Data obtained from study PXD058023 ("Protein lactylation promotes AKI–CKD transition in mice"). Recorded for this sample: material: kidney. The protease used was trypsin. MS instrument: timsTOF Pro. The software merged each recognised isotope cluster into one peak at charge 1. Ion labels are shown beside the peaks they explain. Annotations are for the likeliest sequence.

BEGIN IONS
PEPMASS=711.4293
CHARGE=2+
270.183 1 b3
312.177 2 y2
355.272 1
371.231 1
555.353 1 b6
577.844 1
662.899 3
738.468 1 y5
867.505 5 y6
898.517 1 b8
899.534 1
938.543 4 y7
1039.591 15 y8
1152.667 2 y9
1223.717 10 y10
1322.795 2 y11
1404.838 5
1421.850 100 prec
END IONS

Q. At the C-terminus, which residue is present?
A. That is arginine (R).

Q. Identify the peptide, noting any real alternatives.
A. VVAITAEK[+86.0368]IVHR 0.90

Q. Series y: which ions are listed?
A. y2, y5, y6, y7, y8, y9, y10 and y11.

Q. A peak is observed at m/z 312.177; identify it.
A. m/z: 312.177 | Ion: y2 | Description: the last 2 residues (HR), charge 1+